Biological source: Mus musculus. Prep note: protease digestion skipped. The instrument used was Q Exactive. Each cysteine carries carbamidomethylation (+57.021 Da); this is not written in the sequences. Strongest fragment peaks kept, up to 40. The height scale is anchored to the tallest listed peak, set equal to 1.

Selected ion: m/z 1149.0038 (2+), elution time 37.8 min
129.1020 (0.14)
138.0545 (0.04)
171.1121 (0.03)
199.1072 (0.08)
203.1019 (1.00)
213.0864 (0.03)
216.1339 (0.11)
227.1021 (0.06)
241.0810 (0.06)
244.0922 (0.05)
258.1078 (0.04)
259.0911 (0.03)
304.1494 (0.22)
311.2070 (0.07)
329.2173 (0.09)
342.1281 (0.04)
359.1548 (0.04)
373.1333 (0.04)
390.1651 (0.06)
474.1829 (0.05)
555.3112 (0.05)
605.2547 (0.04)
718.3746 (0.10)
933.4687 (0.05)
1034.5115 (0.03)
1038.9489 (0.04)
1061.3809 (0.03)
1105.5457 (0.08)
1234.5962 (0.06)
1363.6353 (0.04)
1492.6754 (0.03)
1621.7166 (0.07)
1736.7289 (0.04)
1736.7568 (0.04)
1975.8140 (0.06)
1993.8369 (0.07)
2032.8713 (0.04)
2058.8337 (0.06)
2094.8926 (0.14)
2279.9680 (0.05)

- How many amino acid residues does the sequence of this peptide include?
  Residue count: 20.

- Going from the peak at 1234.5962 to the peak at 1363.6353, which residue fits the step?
  The gap is 129.0391, which matches glutamate (E), residue mass 129.0426.

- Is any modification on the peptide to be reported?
  No, nothing to report.

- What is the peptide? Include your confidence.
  {"SKLPEYSQTAEEEEDQETPS": "near certain"}

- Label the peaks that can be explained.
  b2-NH3 199.1072; y2 203.1019; b2 216.1339; internal PE 227.1021; internal EE-H2O 241.0810; internal DQ 244.0922; internal QE 258.1078; internal EE 259.0911; y3 304.1494; b3-H2O 311.2070; b3 329.2173; internal QET 359.1548; internal EDQ 373.1333; internal PEY 390.1651; internal DQET 474.1829; b5 555.3112; internal PEYSQ 605.2547; b6 718.3746; b8 933.4687; b9 1034.5115; b18-H2O²⁺ 1038.9489; b10 1105.5457; b11 1234.5962; b12 1363.6353; b13 1492.6754; b14 1621.7166; b15 1736.7568; b17 1993.8369; b18 2094.8926

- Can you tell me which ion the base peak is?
  Peak at m/z 203.1019, assigned y2: the last 2 residues (PS), charge 1+.

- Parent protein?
  Apoptotic chromatin condensation inducer in the nucleus (Acin1, Q9JIX8), residues 236 to 255.

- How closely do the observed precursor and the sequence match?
  From the calculated m/z, 1149.0006, an error of +2.8 ppm follows.